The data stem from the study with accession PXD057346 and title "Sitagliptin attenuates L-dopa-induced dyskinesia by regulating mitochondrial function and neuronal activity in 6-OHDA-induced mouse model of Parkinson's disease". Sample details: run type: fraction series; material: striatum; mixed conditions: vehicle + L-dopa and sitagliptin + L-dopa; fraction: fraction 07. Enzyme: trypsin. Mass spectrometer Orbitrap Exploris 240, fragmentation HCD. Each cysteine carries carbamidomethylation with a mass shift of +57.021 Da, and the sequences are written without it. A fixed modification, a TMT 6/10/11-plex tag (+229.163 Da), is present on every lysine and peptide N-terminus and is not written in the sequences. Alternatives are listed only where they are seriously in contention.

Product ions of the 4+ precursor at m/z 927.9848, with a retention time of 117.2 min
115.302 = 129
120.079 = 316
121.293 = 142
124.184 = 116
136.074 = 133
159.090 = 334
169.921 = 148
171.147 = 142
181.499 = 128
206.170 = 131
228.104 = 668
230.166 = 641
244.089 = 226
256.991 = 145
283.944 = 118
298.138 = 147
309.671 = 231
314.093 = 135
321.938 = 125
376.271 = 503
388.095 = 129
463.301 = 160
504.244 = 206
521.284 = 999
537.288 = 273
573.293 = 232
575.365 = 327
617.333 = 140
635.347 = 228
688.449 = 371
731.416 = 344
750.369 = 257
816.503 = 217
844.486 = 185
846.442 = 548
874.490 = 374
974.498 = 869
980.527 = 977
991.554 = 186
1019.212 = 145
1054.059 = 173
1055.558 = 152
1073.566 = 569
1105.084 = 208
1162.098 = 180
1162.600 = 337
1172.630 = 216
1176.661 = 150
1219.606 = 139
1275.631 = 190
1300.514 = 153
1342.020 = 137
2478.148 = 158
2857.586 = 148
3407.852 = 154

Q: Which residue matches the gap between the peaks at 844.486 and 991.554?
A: The step is 147.068; phenylalanine (F) has residue mass 147.068 and matches it.

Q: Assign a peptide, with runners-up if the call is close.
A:
1. YQPLDQVVVDDTFPDCTLLLRFPELEK (confidence 99%)

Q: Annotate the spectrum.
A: b2 521.28; y14^2+ 980.53; b6 974.50; tag ion 230.17; b7 1073.57; b5 846.44; y1 376.27; y12^2+ 874.49; b4 731.42; y17^2+ isotope 1162.60; imm(F) 120.08; int. DQ 244.09; b8 1172.63; y6 991.55; y5 844.49; y17^2+ 1162.10; y15^2+ 1054.06; b7-18 1055.56; y18^2+ 1219.61; imm(Y) 136.07